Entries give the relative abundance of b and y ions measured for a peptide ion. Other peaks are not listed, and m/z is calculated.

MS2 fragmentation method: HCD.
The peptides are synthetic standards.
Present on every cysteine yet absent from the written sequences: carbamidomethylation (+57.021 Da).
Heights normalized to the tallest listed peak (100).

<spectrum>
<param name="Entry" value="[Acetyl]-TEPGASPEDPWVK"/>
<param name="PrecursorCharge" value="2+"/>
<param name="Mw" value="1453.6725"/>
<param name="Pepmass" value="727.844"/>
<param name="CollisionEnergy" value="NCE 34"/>
<MZ>147.113 246.181 273.108 370.161 427.182 432.261 435.721 479.237 498.219 529.313 591.793 644.340 773.383 870.436 957.468 1028.505 1085.526 1182.579</MZ>
<i>21.0 15.0 2.0 3.0 13.0 6.0 8.0 2.0 5.0 100.0 44.0 9.0 4.0 63.0 31.0 10.0 21.0 13.0</i>
<assignment>"y1" "y2" "b2" "b3" "b4" "y3" "y7(2+)" "y8(2+)" "b5" "y4" "y11(2+)" "y5" "y6" "y7" "y8" "y9" "y10" "y11"</assignment>
</spectrum>

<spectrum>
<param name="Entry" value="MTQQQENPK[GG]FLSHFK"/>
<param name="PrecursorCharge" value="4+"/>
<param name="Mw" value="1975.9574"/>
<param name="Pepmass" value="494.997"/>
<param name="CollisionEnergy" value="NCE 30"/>
<MZ>147.113 233.095 294.181 316.182 361.154 373.210 389.716 431.240 454.238 510.785 518.272 559.311 616.333 617.271 631.356 680.854 744.883 746.314 778.425 808.913 1020.562 1117.615 1360.701</MZ>
<i>13.0 11.0 17.0 2.0 5.0 12.0 6.0 8.0 2.0 4.0 27.0 100.0 15.0 6.0 19.0 7.0 3.0 3.0 38.0 5.0 4.0 7.0 3.0</i>
<assignment>"y1" "b2" "y2" "y5(2+)" "b3" "y8(3+)" "y6(2+)" "y3" "y10(3+)" "y7(2+)" "y4" "y8(2+)" "y9(2+)" "b5" "y5" "y10(2+)" "y11(2+)" "b6" "y6" "y12(2+)" "y7" "y8" "y10"</assignment>
</spectrum>

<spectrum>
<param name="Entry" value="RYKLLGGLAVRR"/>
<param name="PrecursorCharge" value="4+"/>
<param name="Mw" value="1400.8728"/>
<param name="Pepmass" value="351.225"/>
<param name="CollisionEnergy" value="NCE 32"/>
<MZ>175.119 251.166 281.179 307.708 320.172 336.219 364.730 421.272 430.288 448.267 477.814 501.326 561.351 728.453</MZ>
<i>35.0 2.0 13.0 3.0 13.0 9.0 100.0 65.0 2.0 45.0 9.0 4.0 11.0 3.0</i>
<assignment>"y1" "y4(2+)" "b4(2+)" "y5(2+)" "b2" "y6(2+)" "y7(2+)" "y8(2+)" "y3" "b3" "y9(2+)" "y4" "b4" "y7"</assignment>
</spectrum>

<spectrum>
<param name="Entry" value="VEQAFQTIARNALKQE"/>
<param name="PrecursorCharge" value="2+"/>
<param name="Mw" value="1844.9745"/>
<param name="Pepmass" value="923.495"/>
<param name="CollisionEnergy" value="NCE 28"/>
<MZ>229.118 276.119 357.177 404.214 428.214 517.298 575.282 629.831 665.349 702.378 703.341 709.891 721.891 745.410 785.939 804.389 809.439 849.968 858.479 873.960 929.516 1042.600 1143.648 1144.611 1258.654 1271.707 1329.691 1418.775 1442.775 1489.812 1570.870</MZ>
<i>25.0 37.5 56.2 87.5 43.8 18.8 18.8 12.5 31.2 6.2 6.2 12.5 6.2 12.5 6.2 6.2 37.5 100.0 18.8 12.5 37.5 18.8 43.8 18.8 6.2 31.2 18.8 25.0 56.2 12.5 25.0</i>
<assignment>"b2" "y2" "b3" "y3" "b4" "y4" "b5" "b11(2+)" "b12(2+)" "y6" "b6" "y12(2+)" "b13(2+)" "y13(2+)" "b14(2+)" "b7" "y14(2+)" "b15(2+)" "y7" "y15(2+)" "y8" "y9" "y10" "b10" "b11" "y11" "b12" "y12" "b13" "y13" "b14"</assignment>
</spectrum>

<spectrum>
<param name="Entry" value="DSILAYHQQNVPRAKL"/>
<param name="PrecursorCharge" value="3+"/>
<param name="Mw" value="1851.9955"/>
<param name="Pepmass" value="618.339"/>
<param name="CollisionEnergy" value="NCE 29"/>
<MZ>132.102 203.066 260.197 316.150 429.234 527.312 584.388 595.841 677.373 683.456 712.891 769.434 797.499 825.976 861.458 869.492 925.558 1053.616</MZ>
<i>5.0 12.0 2.0 15.0 4.0 3.0 29.0 30.0 29.0 3.0 64.0 100.0 6.0 16.0 3.0 2.0 8.0 9.0</i>
<assignment>"y1" "b2" "y2" "b3" "b4" "y9(2+)" "y5" "y10(2+)" "y11(2+)" "y6" "y12(2+)" "y13(2+)" "y7" "y14(2+)" "b15(2+)" "y15(2+)" "y8" "y9"</assignment>
</spectrum>

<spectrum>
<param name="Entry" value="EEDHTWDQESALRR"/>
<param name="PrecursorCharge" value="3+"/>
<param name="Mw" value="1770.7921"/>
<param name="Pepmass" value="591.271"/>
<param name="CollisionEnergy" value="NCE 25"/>
<MZ>175.119 259.092 301.690 430.241 444.304 487.754 511.178 515.341 580.794 602.373 612.226 631.318 699.847 757.361 798.305 799.348 821.882 913.332 1041.391 1170.433</MZ>
<i>10.8 7.7 26.1 100.0 1.5 13.8 12.3 1.5 63.1 4.6 10.8 98.4 43.1 64.6 1.5 10.8 4.6 20.0 1.5 3.1</i>
<assignment>"y1" "b2" "y5(2+)" "y7(2+)" "y3" "y8(2+)" "b4" "y4" "y9(2+)" "y5" "b5" "y10(2+)" "y11(2+)" "y12(2+)" "b6" "b13(2+)" "y13(2+)" "b7" "b8" "b9"</assignment>
</spectrum>

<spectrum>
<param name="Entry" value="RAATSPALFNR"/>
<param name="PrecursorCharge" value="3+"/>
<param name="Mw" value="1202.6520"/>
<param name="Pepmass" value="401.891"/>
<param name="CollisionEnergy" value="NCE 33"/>
<MZ>175.119 228.146 289.162 299.183 359.206 400.230 436.230 458.256 487.262 549.314 584.315 620.352 655.352 717.404 768.436</MZ>
<i>47.1 4.3 14.3 7.1 7.1 14.3 74.3 2.9 100.0 80.0 1.4 61.4 38.6 18.6 2.9</i>
<assignment>"y1" "b2" "y2" "b3" "y6(2+)" "b4" "y3" "b9(2+)" "b5" "y4" "b6" "y5" "b7" "y6" "b8"</assignment>
</spectrum>

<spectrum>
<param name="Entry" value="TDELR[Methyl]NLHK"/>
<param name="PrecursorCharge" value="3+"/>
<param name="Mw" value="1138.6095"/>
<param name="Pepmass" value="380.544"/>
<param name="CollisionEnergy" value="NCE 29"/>
<MZ>147.113 217.082 284.172 341.211 397.256 397.753 462.275 497.259 519.788 681.415 743.368 856.452</MZ>
<i>30.0 19.0 13.0 4.0 2.0 22.0 47.0 2.0 100.0 1.0 4.0 3.0</i>
<assignment>"y1" "b2" "y2" "y5(2+)" "y3" "y6(2+)" "y7(2+)" "b8(2+)" "y8(2+)" "y5" "b6" "b7"</assignment>
</spectrum>

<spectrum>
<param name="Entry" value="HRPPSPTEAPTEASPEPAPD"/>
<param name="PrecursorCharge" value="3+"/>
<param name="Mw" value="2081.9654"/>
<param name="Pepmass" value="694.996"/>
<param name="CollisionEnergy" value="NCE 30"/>
<MZ>231.098 294.167 302.135 399.187 487.246 575.305 586.296 625.283 650.818 686.336 712.315 729.852 778.379 842.900 891.426 902.448 926.945 973.485 1371.665 1458.697</MZ>
<i>100.0 7.0 2.0 10.0 2.0 2.0 2.0 1.0 4.0 9.0 1.0 14.0 2.0 22.0 5.0 2.0 27.0 5.0 2.0 3.0</i>
<assignment>"y2" "b2" "y3" "y4" "b9(2+)" "b5" "b11(2+)" "y6" "b12(2+)" "b13(2+)" "y7" "b14(2+)" "b15(2+)" "b16(2+)" "b17(2+)" "b8" "b18(2+)" "b9" "b13" "b14"</assignment>
</spectrum>

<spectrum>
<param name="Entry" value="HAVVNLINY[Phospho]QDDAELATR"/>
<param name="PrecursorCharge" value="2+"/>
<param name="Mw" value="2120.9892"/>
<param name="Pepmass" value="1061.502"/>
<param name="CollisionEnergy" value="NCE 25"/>
<MZ>209.103 276.167 308.172 347.204 407.240 460.288 521.283 589.330 634.367 660.367 747.451 775.394 861.494 890.421 957.454 992.972 1018.480 1104.524 1232.582 1261.510 1347.609 1375.553 1462.636 1488.637 1662.716 1715.764 1814.832</MZ>
<i>74.0 22.0 85.0 30.0 100.0 35.0 42.0 19.0 94.0 61.0 96.0 47.0 25.0 30.0 16.0 22.0 29.0 27.0 14.0 35.0 27.0 92.0 19.0 55.0 13.0 37.0 20.0</i>
<assignment>"b2" "y2" "b3" "y3" "b4" "y4" "b5" "y5" "b6" "y6" "b7" "y7" "b8" "y8" "y16(2+)" "y17(2+)" "y9" "b9" "b10" "y10" "b11" "y11" "b12" "y12" "b14" "y14" "y15"</assignment>
</spectrum>

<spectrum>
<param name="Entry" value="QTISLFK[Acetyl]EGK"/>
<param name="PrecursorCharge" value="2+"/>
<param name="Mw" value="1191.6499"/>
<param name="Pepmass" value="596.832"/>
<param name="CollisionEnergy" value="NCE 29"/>
<MZ>147.113 204.134 230.114 325.679 333.177 343.198 382.221 425.737 430.230 482.279 503.282 650.351 690.382 763.435 850.467 963.551 1046.552 1064.599</MZ>
<i>5.0 21.0 21.0 2.0 19.0 5.0 3.0 3.0 2.0 3.0 36.0 84.0 2.0 37.0 100.0 52.0 3.0 10.0</i>
<assignment>"y1" "y2" "b2" "y5(2+)" "y3" "b3" "y6(2+)" "y7(2+)" "b4" "y8(2+)" "y4" "y5" "b6" "y6" "y7" "y8" "b9" "y9"</assignment>
</spectrum>

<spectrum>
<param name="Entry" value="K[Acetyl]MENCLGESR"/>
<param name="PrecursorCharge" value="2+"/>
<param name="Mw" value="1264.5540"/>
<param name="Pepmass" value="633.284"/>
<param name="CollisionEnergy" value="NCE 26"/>
<MZ>175.119 262.151 302.153 391.194 431.196 448.215 545.239 548.232 561.299 705.269 721.330 818.354 835.373 964.415 1004.418 1095.456</MZ>
<i>4.0 22.0 38.0 6.0 19.0 36.0 8.0 1.0 17.0 7.0 19.0 7.0 39.0 100.0 2.0 30.0</i>
<assignment>"y1" "y2" "b2" "y3" "b3" "y4" "b4" "y9(2+)" "y5" "b5" "y6" "b6" "y7" "y8" "b8" "y9"</assignment>
</spectrum>

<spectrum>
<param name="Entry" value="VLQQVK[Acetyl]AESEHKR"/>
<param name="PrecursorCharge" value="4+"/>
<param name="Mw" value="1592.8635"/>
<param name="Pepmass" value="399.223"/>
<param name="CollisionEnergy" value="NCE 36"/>
<MZ>175.119 213.160 220.640 285.161 286.147 303.214 328.677 341.218 342.849 393.199 428.717 440.273 469.277 513.770 563.304 568.345 569.315 656.347 785.390 856.427 1026.533 1125.601</MZ>
<i>64.0 23.0 29.0 3.0 4.0 36.0 36.0 29.0 2.0 17.0 53.0 65.0 18.0 39.0 6.0 5.0 25.0 100.0 55.0 63.0 13.0 2.0</i>
<assignment>"y1" "b2" "y3(2+)" "y4(2+)" "y7(3+)" "y2" "y5(2+)" "b3" "y8(3+)" "y6(2+)" "y7(2+)" "y3" "b4" "y8(2+)" "y9(2+)" "b5" "y4" "y5" "y6" "y7" "y8" "y9"</assignment>
</spectrum>